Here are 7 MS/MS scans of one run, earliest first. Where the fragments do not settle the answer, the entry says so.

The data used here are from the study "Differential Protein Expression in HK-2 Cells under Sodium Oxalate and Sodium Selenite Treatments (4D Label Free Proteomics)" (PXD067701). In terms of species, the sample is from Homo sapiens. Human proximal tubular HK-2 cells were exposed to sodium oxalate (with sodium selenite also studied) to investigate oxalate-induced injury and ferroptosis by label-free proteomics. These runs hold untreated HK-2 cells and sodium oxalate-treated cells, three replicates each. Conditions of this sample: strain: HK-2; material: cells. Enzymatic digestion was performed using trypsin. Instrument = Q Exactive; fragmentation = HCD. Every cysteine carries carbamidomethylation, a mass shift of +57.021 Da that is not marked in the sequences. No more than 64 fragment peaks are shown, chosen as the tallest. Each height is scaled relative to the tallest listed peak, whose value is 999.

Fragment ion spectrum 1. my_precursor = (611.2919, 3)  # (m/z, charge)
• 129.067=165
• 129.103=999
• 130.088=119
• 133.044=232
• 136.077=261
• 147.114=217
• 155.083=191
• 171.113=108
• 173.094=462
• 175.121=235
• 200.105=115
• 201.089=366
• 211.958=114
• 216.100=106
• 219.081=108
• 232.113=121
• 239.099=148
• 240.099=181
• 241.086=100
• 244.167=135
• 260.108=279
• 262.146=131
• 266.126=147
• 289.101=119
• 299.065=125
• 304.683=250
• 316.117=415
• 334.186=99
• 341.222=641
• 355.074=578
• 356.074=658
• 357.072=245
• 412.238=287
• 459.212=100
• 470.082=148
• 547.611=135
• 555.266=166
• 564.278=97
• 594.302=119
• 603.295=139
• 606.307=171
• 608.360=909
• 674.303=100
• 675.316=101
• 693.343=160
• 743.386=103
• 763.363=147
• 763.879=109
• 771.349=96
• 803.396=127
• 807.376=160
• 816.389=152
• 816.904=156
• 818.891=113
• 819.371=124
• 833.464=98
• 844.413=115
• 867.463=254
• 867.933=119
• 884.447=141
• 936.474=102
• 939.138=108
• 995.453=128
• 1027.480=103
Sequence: AEDMYSAQSHQAATPPK
Estimated probability: 70%
Fragment matches:
y(1)-H2O: 129.103
y(1)-NH3: 130.088
Y immonium: 136.077
y(1): 147.114
y(3)++: 171.113
a(2): 173.094
b(2): 201.089
y(2): 244.167
b(3): 316.117
y(3): 341.222
y(12)-NH3++: 603.295
y(13)++: 693.343
y(15)-H2O++: 807.376
y(15)++: 816.389
y(9): 936.474

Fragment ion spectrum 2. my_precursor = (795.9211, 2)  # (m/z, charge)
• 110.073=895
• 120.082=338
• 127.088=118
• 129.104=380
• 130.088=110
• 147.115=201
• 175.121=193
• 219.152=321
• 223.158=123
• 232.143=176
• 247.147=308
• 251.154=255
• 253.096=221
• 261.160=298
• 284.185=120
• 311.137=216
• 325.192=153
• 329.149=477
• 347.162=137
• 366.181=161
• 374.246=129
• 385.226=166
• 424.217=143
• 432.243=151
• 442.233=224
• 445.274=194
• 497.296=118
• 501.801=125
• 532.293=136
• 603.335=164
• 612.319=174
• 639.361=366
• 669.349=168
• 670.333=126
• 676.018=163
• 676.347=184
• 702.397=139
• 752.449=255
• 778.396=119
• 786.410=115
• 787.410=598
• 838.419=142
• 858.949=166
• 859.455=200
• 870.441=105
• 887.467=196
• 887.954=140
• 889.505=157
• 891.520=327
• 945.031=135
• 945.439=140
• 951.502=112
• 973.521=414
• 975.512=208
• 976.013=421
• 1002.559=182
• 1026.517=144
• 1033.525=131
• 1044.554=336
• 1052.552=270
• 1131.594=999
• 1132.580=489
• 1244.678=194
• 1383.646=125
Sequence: not identified

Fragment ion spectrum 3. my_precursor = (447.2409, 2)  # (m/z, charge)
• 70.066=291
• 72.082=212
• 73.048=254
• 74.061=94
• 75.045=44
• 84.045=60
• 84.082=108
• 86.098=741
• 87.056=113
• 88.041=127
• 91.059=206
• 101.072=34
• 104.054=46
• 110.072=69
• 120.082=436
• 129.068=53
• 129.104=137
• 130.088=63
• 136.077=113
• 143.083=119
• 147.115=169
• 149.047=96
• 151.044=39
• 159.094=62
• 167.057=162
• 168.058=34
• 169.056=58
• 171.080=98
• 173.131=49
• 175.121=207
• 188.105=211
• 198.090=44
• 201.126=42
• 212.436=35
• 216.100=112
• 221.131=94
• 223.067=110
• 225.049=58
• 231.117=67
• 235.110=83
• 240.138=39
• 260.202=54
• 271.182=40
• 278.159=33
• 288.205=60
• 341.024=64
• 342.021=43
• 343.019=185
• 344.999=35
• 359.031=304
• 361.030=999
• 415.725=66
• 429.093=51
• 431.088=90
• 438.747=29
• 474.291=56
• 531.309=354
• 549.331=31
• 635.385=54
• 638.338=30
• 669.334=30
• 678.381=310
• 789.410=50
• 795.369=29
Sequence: NTFGWIR
Estimated probability: 85%
Precursor error: +13.1 ppm
Cleavages seen: 5 of 6
Taxon: Homo sapiens
Fragment matches:
T immonium: 74.061
L/I immonium: 86.098
a(1): 87.056
F immonium: 120.082
W immonium: 159.094
y(1): 175.121
a(2): 188.105
b(2)-H2O: 198.090
b(2): 216.100
y(2)-NH3: 271.182
y(2): 288.205
y(3): 474.291
y(4): 531.309
y(5): 678.381

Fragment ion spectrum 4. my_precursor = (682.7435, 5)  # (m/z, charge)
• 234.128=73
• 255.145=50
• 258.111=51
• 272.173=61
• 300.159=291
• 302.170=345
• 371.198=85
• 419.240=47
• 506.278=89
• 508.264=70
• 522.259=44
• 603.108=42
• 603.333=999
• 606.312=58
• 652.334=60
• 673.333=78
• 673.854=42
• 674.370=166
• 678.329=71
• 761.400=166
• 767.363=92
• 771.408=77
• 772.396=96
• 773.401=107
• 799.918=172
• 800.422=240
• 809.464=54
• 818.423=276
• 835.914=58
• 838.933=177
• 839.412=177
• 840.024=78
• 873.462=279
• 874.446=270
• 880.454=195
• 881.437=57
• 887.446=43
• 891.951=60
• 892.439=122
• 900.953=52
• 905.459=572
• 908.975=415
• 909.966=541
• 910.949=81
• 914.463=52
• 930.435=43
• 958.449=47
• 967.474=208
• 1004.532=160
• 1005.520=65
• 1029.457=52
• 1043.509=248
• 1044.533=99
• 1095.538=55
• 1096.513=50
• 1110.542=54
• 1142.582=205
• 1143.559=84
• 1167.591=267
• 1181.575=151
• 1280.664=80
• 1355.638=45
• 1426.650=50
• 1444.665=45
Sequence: no reliable match

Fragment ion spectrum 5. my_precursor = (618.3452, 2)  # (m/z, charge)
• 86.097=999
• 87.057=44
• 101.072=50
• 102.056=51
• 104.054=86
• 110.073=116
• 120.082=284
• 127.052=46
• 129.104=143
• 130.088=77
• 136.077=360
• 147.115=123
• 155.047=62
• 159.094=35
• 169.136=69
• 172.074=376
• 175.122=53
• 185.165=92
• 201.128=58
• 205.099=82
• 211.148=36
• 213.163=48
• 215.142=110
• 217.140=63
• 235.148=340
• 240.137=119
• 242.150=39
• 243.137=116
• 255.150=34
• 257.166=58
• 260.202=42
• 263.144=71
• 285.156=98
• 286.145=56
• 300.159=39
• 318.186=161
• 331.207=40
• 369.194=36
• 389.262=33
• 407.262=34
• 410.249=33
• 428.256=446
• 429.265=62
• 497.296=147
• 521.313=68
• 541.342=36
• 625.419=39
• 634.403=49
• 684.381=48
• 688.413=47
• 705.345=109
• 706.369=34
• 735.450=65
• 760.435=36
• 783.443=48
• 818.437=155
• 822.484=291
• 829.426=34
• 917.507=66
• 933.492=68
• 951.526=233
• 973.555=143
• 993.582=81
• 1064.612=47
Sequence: YVDGLFLPPSK
Estimated probability: 90%
Precursor error: +13.0 ppm
Cleavages seen: 5 of 10
Fragment matches:
L/I immonium: 86.097
F immonium: 120.082
y(1)-H2O: 129.104
y(1)-NH3: 130.088
Y immonium: 136.077
y(1): 147.115
a(2): 235.148
b(2): 263.144
internal DGL: 286.145
internal GLF: 318.186
y(4)-H2O: 410.249
y(4): 428.256
y(5): 541.342
y(6): 688.413
y(9): 973.555

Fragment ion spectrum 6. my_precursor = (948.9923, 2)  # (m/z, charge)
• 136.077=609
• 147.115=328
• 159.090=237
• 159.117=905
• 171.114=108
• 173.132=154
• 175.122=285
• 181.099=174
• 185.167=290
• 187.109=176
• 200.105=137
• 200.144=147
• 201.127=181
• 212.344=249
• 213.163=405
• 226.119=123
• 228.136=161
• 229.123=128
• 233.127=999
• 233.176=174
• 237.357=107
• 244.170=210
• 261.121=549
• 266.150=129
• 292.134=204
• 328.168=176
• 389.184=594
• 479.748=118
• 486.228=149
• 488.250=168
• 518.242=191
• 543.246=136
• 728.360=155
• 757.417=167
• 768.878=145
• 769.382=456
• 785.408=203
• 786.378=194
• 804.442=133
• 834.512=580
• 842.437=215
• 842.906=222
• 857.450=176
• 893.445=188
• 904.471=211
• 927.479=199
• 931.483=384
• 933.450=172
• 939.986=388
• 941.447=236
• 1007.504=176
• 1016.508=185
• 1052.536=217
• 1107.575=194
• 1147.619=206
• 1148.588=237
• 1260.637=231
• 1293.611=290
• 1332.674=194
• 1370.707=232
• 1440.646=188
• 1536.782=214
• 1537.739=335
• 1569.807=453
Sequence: no confident match

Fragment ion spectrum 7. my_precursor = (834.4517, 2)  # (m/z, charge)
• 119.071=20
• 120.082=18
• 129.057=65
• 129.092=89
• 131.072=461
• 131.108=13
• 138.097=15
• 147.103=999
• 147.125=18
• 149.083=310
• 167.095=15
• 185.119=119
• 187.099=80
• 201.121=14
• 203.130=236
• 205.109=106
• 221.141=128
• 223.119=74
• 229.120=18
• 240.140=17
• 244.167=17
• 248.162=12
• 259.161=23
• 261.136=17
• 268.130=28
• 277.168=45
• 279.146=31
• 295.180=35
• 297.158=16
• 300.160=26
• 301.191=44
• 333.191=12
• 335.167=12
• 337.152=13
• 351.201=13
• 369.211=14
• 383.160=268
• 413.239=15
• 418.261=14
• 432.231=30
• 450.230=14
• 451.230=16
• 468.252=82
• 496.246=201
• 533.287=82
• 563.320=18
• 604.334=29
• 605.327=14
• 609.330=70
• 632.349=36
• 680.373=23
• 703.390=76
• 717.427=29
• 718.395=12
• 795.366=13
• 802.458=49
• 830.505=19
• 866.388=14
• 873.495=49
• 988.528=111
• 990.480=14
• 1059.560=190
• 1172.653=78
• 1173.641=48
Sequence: no peptide assigned